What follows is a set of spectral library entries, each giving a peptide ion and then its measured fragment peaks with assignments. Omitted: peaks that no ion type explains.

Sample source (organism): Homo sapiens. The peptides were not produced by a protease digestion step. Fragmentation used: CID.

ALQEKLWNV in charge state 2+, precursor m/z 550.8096
232.130	23	y(2)
258.107	4	internal-QE
301.129	7	internal-WN
313.184	10	b(3)
386.201	8	y(6)-NH3++
401.182	4	y(3)-NH3
418.209	28	y(3)
442.225	13	b(4)
449.744	44	y(7)-H2O++
458.749	100	y(7)++
483.756	25	b(8)-NH3++
492.270	51	b(8)++
531.285	11	y(4)
541.794	42	precursor-H2O++
542.294	70	precursor-NH3++
570.319	9	b(5)
659.383	13	y(5)
683.410	33	b(6)
788.428	36	y(6)
869.489	70	b(7)
916.486	35	y(7)
983.532	6	b(8)
Certainty: 0.99

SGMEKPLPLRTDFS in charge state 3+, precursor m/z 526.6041
363.191	2	b(7)-H2O++
372.189	8	b(7)++
409.213	7	y(7)-H2O++
418.219	32	y(7)++
420.715	9	b(8)++
477.258	4	b(9)++
520.600	18	precursor-H2O+++
555.303	4	b(10)++
625.286	5	y(5)
630.295	3	b(6)
642.840	4	y(11)-H2O++
651.853	12	y(11)++
663.348	29	b(12)++
717.377	13	y(12)++
736.882	100	b(13)++
743.378	15	b(7)
745.881	4	y(13)++
835.434	18	y(7)
Certainty: 0.99

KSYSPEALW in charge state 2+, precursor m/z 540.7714
205.097	22	y(1)
318.180	14	y(2)
438.725	15	b(8)++
466.231	20	b(4)
531.768	17	precursor-H2O++
615.315	11	y(5)
692.324	5	b(6)
702.348	8	y(6)
763.361	14	b(7)
876.445	100	b(8)
Certainty: 0.99

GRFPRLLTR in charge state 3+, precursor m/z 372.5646
175.119	19	y(1)
197.103	20	b(2)-NH3
214.127	13	b(2)
276.167	24	y(2)
299.165	6	b(5)-NH3++
307.680	54	b(5)++
353.556	9	y(8)+++
355.709	9	b(6)-NH3++
361.194	22	b(3)
364.219	5	b(6)++
366.891	44	precursor-NH3+++
378.247	19	y(6)++
389.251	35	y(3)
420.763	19	b(7)++
443.267	9	y(7)-NH3++
451.782	100	y(7)++
462.283	19	b(8)-H2O++
471.288	27	b(8)++
502.335	36	y(4)
597.328	12	b(5)-NH3
710.410	8	b(6)-NH3
Certainty: 0.99

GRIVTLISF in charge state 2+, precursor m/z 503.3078
235.107	3	y(2)-H2O
253.118	64	y(2)
366.203	9	y(3)
377.253	8	b(7)++
411.762	4	b(8)-H2O++
420.769	32	b(8)++
426.282	7	b(4)
494.306	14	precursor-H2O++
580.333	6	y(5)
640.413	16	b(6)
753.498	100	b(7)
840.527	27	b(8)
Certainty: 0.99

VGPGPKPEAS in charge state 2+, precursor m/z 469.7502
311.173	4	b(4)
382.704	11	y(8)-H2O++
391.706	100	y(8)++
403.185	6	y(4)
408.229	8	b(5)
411.212	5	y(9)-H2O++
417.229	25	b(9)++
420.219	11	y(9)++
460.745	47	precursor-H2O++
536.327	7	b(6)
628.338	7	y(6)
762.422	12	b(8)
833.450	17	b(9)
839.437	5	y(9)
Certainty: 0.99